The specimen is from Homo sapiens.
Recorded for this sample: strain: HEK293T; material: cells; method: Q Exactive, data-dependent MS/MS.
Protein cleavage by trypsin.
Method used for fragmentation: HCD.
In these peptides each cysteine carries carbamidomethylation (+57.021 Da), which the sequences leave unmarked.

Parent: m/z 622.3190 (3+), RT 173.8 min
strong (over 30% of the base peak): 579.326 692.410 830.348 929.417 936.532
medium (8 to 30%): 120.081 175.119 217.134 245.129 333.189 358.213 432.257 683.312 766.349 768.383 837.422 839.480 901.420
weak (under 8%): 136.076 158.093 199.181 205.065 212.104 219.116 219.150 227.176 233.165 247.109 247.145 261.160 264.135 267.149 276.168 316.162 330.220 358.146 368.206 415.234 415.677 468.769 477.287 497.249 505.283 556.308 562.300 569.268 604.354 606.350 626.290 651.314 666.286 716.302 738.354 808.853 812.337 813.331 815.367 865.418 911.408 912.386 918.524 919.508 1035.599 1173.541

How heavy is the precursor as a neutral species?
From (m/z − 1.00728) × 3 we get 1863.935 Da.

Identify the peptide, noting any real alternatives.
NPREEGM(+15.99)VPFIFVGTR
P(correct): 0.99
Lower-ranked matches: none found

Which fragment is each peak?
Imm-F = 120.081, y1-NH3 = 158.093, y1 = 175.119, int(GM(+15.99)) = 205.065, b2 = 212.104, int(PF-CO) = 217.134, int(FV-CO) = 219.150, int(FI-CO) = 233.165, int(PF) = 245.129, int(FV) = 247.145, int(FI) = 261.160, y2 = 276.168, y3-NH3 = 316.162, y3 = 333.189, int(PFI) = 358.213, b3 = 368.206, y4-NH3 = 415.234, b7++ = 415.677, y4 = 432.257, y8++ = 468.769, b4 = 497.249, int(PFIF) = 505.283, y5-NH3 = 562.300, int(PREEG) = 569.268, y5 = 579.326, int(PFIFV) = 604.354, b5 = 626.290, b6-NH3 = 666.286, b6 = 683.312, y6 = 692.410, int(PREEGM(+15.99)) = 716.302, b7-CH4SO = 766.349, b7-H2O = 812.337, b7 = 830.348, y7 = 839.480, b8-CH4SO = 865.418, a8 = 901.420, b8-H2O = 911.408, b8-NH3 = 912.386, y8-H2O = 918.524, y8-NH3 = 919.508, b8 = 929.417, y8 = 936.532, y9 = 1035.599, b10 = 1173.541

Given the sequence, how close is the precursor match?
The m/z calculates to 622.3173, so the error is +2.7 ppm.

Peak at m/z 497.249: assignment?
Peak m/z 497.249 -> b4: the first 4 residues (NPRE), charge 1+.

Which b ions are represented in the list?
b2, b3, b4, b5, b6, b7, b8 and b10.

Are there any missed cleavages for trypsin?
It contains 1, located after R3.